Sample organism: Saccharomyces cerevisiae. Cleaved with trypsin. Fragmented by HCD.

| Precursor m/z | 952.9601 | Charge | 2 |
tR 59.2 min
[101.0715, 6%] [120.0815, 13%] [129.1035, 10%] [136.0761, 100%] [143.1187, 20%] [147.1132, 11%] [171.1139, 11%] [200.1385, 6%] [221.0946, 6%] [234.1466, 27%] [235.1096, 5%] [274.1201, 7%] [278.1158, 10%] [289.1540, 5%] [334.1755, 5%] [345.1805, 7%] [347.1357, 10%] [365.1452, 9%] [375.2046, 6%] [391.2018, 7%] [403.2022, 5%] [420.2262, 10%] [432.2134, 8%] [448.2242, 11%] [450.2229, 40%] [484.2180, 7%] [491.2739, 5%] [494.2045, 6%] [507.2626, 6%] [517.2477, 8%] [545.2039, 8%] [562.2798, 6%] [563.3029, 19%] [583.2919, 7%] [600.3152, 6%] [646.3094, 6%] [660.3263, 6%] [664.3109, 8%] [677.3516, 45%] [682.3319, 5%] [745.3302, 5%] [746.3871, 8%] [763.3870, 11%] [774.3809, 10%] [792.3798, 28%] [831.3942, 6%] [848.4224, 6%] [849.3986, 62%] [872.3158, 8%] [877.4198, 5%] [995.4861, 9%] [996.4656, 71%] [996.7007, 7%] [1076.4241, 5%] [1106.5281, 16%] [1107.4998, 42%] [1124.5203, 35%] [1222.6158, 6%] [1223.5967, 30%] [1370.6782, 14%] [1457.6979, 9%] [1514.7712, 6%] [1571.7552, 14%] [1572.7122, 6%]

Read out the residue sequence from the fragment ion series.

Precursor (2+) at m/z 952.9601: neutral mass 1903.906 Da.

y ladder, read from the C-terminal end, beginning with water plus a proton (19.018):
y1 147.1132: +128.0954 = K
y2 234.1466: +87.0334 = S
y4 450.2229: +216.0763 = tentatively C + L/I, or D + T, or E + S, order unknown
y5 563.3029: +113.0800 = L/I
y6 677.3516: +114.0487 = N
y7 792.3798: +115.0282 = perhaps D
y8 849.3986: +57.0188 = G
y9 996.4656: +147.0670 = F
y10 1124.5203: +128.0547 = Q
y11 1223.5967: +99.0764 = V
y12 1370.6782: +147.0815 = F
y13 1457.6979: +87.0197 = S
y(n) 1571.7552: +114.0573 = perhaps N, or G + G
Last y ion to whole peptide (MH+): 333.16 = tentatively F + W, order unknown

Reading the b ions from the N-terminus, with a proton (1.007) as the start:
b2 171.1139: +170.1066 = tentatively A + V, or G + L/I, order unknown
b3 334.1755: +163.0616 = Y
b4 391.2018: +57.0263 = G
b5 448.2242: +57.0224 = G
b7 682.3319: +234.1077 = tentatively A + Y, or F + S, or H + P, order unknown

Combined: [gap 170.1066]YGGSFVQFG[gap 115.0282]NL[gap 216.0763]SK. These steps give only the mass of each gap. I and L are not distinguished.

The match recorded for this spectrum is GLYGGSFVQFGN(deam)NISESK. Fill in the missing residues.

170.1066 Da is GL, whose residues add up to 170.106.
115.0282 Da is N(deam), whose residues add up to 115.027.
216.0763 Da is SE, whose residues add up to 216.075.
Its calculated mass is 1903.895 Da, and the precursor gives 1903.906.

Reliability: very high, 98%
Peak labels: 136.0761 imm(Y); 996.4656 y9; 849.3986 y8; 677.3516 y6; 1107.4998 y10-17; 450.2229 y4; 1124.5203 y10; 1223.5967 y11; 792.3798 y7; 234.1466 y2; 143.1187 a2; 563.3029 y5; 1106.5281 y10-18; 1370.6782 y12; 1571.7552 y15; 120.0815 imm(F); 171.1139 b2; 448.2242 b5; 763.3870 b8-18; 147.1132 y1; 774.3809 y7-18; 129.1035 y1-18; 420.2262 a5; 278.1158 internal YGG; 365.1452 internal YGGS; 1457.6979 y13; 517.2477 b6-18; 432.2134 y4-18; 664.3109 b7-18; 345.1805 y3-18; 391.2018 b4; 660.3263 y6-17; 101.0715 imm(Q); 375.2046 internal FVQ; 831.3942 y8-18; 221.0946 internal YG; 334.1755 b3; 682.3319 b7; 235.1096 internal SF